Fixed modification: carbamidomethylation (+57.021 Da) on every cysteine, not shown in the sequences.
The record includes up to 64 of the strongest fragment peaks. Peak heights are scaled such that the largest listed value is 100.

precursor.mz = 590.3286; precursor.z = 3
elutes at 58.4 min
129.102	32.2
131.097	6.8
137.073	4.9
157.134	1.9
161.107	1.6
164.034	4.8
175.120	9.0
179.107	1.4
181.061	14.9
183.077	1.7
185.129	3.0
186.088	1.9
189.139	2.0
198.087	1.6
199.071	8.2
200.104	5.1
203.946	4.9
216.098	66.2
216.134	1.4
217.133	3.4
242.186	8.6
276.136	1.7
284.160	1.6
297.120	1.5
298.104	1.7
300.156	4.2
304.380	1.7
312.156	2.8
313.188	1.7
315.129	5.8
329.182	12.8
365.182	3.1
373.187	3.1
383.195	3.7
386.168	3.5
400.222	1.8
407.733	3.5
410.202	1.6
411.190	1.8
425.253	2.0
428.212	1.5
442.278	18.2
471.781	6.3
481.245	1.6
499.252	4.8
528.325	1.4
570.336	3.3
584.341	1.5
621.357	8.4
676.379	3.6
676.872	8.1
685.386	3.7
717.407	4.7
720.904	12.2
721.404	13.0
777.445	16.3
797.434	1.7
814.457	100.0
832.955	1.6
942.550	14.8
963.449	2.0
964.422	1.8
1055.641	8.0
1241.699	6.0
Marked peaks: {"175.12": "y1 +R", "442.28": "y4 +PAV", "570.34": "y5 +Q", "717.41": "y6 +F", "814.46": "y7 +P", "407.73": "y7++", "942.55": "y8 +K", "471.78": "y8++", "1055.64": "y9 +L", "528.33": "y9++", "1241.70": "y11 +GE", "621.36": "y11++", "685.39": "y12++ +Q", "720.90": "y13++ +A", "777.45": "y14++ +L", "216.10": "b2 +SQ", "329.18": "b3 +L", "400.22": "b4 +A", "425.25": "y4-NH3", "797.43": "y7-NH3", "676.38": "y12-H2O++", "676.87": "y12-NH3++", "832.96": "y15-NH3++", "198.09": "b2-H2O", "199.07": "b2-NH3", "312.16": "b3-NH3", "383.20": "b4-NH3", "157.13": "internal LA-CO", "185.13": "internal LA", "186.09": "internal QG", "200.10": "internal AQ", "242.19": "internal LK", "276.14": "internal FQ", "297.12": "internal QGE-H2O", "300.16": "internal GEL", "313.19": "internal QLA", "315.13": "internal QGE", "373.19": "internal PFQ", "386.17": "internal AQGE", "428.21": "internal QGEL", "721.40": "y13++ M+1"}
Possible sequences: {"SQLAQGELKPFQPAVR": "firm"}
Mass error: +0.5 ppm
Matched intensity: 79%
Backbone bonds with an ion: 11 of 15
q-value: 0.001
Protein match: Venom allergen-1 (1277030, Q7Q5I3)
Neutral mass: 1767.964 Da

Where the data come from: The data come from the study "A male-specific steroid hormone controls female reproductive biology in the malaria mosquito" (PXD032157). The specimen is from Anopheles gambiae str. PEST. The protein sample was treated with trypsin for digestion. The measurements used Q Exactive HF as the mass spectrometer and HCD for fragmentation.